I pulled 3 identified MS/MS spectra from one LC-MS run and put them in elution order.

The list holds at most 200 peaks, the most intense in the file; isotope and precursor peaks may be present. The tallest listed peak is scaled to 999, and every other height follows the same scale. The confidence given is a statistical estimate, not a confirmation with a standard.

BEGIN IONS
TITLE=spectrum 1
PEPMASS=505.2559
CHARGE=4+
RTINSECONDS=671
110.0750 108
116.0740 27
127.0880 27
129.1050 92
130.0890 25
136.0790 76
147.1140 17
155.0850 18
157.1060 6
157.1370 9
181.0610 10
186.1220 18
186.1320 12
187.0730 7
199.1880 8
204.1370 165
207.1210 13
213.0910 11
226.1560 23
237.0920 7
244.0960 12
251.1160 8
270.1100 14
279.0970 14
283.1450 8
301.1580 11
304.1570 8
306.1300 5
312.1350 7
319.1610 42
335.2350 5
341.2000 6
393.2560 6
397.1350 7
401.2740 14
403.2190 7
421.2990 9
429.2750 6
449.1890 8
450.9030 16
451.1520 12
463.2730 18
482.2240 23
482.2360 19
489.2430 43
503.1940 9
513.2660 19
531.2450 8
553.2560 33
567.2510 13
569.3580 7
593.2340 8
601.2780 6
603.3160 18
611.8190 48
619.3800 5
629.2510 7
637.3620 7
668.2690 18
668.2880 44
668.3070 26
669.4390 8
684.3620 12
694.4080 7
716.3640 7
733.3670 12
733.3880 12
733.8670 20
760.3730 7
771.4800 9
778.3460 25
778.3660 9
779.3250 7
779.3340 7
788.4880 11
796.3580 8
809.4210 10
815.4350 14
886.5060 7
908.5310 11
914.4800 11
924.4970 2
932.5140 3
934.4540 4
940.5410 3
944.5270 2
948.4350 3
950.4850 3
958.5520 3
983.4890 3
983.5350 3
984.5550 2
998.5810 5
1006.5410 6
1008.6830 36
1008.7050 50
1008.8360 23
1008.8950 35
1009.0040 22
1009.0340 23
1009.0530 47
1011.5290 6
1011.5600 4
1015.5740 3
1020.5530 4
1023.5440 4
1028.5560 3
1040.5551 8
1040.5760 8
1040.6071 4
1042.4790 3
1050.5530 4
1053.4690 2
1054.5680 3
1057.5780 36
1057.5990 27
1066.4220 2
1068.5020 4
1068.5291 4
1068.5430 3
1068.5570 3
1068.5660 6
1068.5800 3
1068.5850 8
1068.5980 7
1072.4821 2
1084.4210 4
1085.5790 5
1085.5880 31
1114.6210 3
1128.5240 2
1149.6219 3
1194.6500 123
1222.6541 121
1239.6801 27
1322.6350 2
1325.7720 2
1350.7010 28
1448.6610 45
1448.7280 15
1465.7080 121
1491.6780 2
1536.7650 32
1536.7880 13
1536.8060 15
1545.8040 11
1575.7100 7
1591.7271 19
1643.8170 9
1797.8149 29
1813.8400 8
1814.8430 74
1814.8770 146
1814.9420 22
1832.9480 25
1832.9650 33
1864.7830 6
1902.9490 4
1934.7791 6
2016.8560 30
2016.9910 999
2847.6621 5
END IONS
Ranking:
1. GPDGRLLRGHDQYAYDGK | 90%
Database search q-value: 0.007
Peak assignments:
mz,ion
147.1140,y1
204.1370,y2
319.1610,y3
482.2240,y4
553.2560,y5
270.1100,b3
1465.7080,b13
733.3670,b13++
489.2430,b13+++
1536.7650,b14
1814.8430,b16
186.1220,y2-H2O
1448.7280,b13-NH3
760.3730,b14-NH3++
1797.8149,b16-NH3
127.0880,a2
733.8670,b13++ iso1

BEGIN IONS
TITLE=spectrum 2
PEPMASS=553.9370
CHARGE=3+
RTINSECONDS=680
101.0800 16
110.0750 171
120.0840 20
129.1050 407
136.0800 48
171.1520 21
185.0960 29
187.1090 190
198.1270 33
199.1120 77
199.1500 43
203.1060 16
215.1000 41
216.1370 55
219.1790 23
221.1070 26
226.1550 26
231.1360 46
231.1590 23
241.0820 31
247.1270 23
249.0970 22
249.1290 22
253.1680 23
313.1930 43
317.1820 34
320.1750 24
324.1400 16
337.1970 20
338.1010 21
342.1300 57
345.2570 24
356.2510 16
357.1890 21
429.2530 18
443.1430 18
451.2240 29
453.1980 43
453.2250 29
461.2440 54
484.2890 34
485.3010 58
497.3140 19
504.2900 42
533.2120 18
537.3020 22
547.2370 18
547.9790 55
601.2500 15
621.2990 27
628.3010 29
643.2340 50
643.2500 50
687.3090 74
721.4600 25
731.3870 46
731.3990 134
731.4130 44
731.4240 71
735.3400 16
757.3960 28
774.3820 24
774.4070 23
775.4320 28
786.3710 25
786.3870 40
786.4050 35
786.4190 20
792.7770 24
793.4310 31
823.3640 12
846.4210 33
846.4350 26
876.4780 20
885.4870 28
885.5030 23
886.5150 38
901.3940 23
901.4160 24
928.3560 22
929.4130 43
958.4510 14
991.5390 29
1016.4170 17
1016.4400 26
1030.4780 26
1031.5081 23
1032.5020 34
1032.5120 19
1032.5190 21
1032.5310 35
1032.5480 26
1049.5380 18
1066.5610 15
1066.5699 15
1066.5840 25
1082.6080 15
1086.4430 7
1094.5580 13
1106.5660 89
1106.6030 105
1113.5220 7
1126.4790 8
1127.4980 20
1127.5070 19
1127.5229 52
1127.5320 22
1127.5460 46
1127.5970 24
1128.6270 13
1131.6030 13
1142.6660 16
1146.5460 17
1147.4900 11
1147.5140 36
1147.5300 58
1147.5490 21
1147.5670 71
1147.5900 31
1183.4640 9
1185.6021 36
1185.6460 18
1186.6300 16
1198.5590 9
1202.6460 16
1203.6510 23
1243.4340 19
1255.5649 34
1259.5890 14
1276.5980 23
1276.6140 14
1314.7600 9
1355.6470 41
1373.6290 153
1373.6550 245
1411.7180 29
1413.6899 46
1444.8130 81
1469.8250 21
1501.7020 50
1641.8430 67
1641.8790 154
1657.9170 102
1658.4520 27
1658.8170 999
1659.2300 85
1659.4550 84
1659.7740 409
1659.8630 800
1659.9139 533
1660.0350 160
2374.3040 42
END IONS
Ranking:
1. ASKPEDWDERAKID | 90%
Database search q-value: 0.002
Peak assignments:
mz,ion
247.1270,y2
731.3990,y6
846.4350,y7
1032.5020,y8
1147.5300,y9
1276.5980,y10
1373.6290,y11
687.3090,y11++
1501.7020,y12
628.3010,b6
929.4130,b8
1413.6899,b12
1355.6470,y11-H2O
786.3710,y13-NH3++

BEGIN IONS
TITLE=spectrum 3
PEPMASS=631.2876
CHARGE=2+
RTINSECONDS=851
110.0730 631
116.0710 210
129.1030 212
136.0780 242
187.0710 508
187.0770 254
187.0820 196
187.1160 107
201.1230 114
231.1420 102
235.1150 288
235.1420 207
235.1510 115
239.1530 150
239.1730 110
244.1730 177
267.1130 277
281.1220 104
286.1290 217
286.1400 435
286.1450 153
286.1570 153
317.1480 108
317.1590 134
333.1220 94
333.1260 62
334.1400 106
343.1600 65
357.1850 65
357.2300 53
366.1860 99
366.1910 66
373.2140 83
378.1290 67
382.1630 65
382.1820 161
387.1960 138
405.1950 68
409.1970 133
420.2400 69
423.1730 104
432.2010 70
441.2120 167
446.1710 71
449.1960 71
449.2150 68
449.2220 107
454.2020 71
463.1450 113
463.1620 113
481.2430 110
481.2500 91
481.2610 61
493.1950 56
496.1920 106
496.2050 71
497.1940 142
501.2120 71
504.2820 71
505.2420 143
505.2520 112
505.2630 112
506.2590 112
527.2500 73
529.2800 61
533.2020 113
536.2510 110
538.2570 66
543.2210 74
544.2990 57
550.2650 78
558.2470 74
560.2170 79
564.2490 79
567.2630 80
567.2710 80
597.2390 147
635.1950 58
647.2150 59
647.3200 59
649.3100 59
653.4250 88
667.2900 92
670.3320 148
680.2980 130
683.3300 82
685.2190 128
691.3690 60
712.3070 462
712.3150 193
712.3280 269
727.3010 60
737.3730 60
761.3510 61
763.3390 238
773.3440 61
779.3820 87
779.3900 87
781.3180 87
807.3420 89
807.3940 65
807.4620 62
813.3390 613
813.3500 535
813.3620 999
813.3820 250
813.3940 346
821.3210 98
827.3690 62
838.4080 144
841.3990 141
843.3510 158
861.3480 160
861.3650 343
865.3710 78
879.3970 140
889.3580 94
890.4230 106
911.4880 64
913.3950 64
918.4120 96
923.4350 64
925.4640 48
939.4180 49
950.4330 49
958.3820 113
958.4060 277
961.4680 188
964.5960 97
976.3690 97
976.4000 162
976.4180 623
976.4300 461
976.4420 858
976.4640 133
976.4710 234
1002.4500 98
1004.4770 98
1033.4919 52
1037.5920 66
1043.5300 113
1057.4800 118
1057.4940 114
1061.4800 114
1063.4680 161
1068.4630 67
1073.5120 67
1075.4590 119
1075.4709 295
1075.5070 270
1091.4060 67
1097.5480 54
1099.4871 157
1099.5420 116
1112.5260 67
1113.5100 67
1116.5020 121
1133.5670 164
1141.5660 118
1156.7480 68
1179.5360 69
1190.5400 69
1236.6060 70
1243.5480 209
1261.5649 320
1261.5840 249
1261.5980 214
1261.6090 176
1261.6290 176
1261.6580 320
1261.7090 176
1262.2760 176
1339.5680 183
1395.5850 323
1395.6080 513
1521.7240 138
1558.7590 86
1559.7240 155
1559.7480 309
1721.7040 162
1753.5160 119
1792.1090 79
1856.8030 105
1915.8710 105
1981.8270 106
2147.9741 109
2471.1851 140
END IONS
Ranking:
1. GEVYTCQVEHP | 90%
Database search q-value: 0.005
Peak assignments:
mz,ion
116.0710,y1
481.2430,y4
712.3070,y6
813.3500,y7
976.4180,y8
1075.4709,y9
538.2570,y9++
187.0710,b2
286.1400,b3
449.1960,b4
781.3180,b7
958.4060,y8-H2O
1057.4800,y9-H2O
333.1220,internal-TCQ
110.0730,imm. H
136.0780,imm. Y

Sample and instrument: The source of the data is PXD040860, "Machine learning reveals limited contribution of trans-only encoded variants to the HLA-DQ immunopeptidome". Species sampled: Homo sapiens. Sample conditions: run type: fraction series; strain: IHW09100; material: HLA-homozygous B lymphoblastoid cells; medium: RPMI with 15% fetal bovine serum and sodium pyruvate; extract: HLA-DQ-bound peptides (SPVL3 antibody affinity eluate); fraction: RP-HPLC fraction 18. The peptides were measured without protease digestion. Measured on TripleTOF 5600.